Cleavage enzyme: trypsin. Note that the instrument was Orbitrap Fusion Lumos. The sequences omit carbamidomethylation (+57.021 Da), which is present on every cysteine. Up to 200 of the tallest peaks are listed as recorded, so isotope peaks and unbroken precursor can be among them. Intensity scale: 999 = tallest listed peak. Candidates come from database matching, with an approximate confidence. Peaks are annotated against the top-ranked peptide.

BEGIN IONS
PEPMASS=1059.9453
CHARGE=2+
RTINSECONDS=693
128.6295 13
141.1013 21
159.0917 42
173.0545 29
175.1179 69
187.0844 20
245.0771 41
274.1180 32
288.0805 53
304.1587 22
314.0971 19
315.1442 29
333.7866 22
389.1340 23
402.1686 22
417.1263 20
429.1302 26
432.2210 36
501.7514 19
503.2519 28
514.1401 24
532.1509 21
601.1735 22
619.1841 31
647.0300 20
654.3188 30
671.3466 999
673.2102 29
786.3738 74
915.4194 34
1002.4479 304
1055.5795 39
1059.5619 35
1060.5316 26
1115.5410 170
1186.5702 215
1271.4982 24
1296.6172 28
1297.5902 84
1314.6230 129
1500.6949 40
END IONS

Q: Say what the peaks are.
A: y1 at 175.1179, y2 at 304.1587, y3 at 432.2210, y4 at 503.2519, y6 at 671.3466, y7 at 786.3738, y8 at 915.4194, y9 at 1002.4479, y10 at 1115.5410, y11 at 1186.5702, y12 at 1314.6230, y13 at 1500.6949, b2 at 173.0545, b3 at 288.0805, b4 at 417.1263, b5 at 532.1509, b6 at 619.1841, y6-NH3 at 654.3188, y12-H2O at 1296.6172, y12-NH3 at 1297.5902, b5-H2O at 514.1401, b6-H2O at 601.1735, internal-DE at 245.0771, internal-SW at 274.1180, internal-WQ at 315.1442, immonium W at 159.0917

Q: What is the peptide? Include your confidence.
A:
#1 DGDEDSWQALSEDPAAQER (99%)

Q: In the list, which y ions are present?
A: y1, y2, y3, y4, y6, y7, y8, y9, y10, y11, y12 and y13.

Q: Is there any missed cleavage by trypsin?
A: No missed sites.

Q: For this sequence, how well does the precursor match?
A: Since the calculated m/z is 1059.9460, the error works out to -0.6 ppm.

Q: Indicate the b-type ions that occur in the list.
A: b2, b3, b4, b5 and b6.